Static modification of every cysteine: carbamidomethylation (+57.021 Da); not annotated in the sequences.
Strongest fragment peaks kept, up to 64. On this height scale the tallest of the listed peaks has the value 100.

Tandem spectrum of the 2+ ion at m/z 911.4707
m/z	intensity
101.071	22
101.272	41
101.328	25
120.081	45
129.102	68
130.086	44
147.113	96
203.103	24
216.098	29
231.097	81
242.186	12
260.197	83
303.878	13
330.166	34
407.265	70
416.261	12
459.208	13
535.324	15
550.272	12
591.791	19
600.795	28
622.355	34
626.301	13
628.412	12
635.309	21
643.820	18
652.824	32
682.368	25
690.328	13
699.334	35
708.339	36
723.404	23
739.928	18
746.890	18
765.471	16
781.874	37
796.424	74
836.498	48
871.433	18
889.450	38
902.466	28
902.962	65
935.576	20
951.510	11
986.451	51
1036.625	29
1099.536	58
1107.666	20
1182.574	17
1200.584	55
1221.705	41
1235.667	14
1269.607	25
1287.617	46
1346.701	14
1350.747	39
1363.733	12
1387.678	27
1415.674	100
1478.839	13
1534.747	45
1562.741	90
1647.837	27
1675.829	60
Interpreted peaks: {"y1 +K": 147.113, "y2 +L": 260.197, "y3 +F": 407.265, "y4 +Q": 535.324, "y5 +S": 622.355, "y6 +T": 723.404, "y8 +DL": 951.510, "y10 +QR": 1235.667, "y11 +Q": 1363.733, "y11++": 682.368, "y12++ +E": 746.890, "y13++ +V": 796.424, "b2 +TE": 231.097, "b3 +V": 330.166, "b4 +E": 459.208, "b7 +QQR": 871.433, "b8 +D": 986.451, "b9 +L": 1099.536, "b9++": 550.272, "b10 +T": 1200.584, "b10++": 600.795, "b11 +S": 1287.617, "b12 +Q": 1415.674, "b12++": 708.339, "b13 +F": 1562.741, "b13++": 781.874, "b14 +L": 1675.829, "y1-H2O": 129.102, "y1-NH3": 130.086, "y2-H2O": 242.186, "y11-NH3": 1346.701, "b10-H2O": 1182.574, "b10-H2O++": 591.791, "b11-H2O": 1269.607, "b11-H2O++": 635.309, "b12-H2O++": 699.334, "a2": 203.103, "a12": 1387.678, "a13": 1534.747, "a14": 1647.837, "prec-H2O++": 902.466, "prec-NH3++": 902.962, "SQ internal": 216.098, "imm(Q)": 101.071, "imm(F)": 120.081}
Best candidate: TEVEQQRDLTSQFLK, 99%
Elemental formula: C78H128N22O28 | Taxon: Homo sapiens | Residues the ladder does not order: T1-E2, Q6-R7

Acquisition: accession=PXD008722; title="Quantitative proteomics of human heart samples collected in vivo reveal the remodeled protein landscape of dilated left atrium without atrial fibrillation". Species of origin: Homo sapiens. The sample: material: right atrium biopsy; clinical group: mitral valve regurgitation; fraction: 11. Protein cleavage by trypsin. The instrument was Q Exactive, and the fragmentation method was HCD.